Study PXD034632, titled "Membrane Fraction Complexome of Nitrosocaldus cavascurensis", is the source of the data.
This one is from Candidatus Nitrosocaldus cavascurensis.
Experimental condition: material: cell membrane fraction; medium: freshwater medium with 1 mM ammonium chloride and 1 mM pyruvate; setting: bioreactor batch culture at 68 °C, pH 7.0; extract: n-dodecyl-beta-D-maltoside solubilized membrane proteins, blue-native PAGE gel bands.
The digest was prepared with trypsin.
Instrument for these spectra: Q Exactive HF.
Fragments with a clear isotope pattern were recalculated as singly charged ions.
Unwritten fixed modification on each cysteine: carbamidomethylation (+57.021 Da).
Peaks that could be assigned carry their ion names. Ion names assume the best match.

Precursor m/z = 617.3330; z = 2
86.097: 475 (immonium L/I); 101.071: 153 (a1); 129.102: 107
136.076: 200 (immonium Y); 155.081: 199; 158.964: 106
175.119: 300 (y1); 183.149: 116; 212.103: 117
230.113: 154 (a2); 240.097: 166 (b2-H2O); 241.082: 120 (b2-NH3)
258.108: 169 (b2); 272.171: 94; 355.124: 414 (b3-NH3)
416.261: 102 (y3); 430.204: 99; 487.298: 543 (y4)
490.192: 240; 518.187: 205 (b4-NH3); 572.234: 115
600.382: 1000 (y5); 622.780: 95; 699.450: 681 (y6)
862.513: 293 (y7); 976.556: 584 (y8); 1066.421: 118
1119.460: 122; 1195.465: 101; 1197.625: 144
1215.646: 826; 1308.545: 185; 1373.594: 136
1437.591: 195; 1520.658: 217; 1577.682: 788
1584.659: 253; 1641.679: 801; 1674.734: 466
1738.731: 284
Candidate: QENYVIAIQR
Probability: 99%
Next best: none in contention
Modifications: none
Precursor mass error: +0.1 ppm
Intensity explained: 48%
Bonds covered: 7 of 9
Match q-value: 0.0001
Measured neutral mass: 1232.651 Da
Order not fixed by the main ion series: Q1-E2, I8-Q9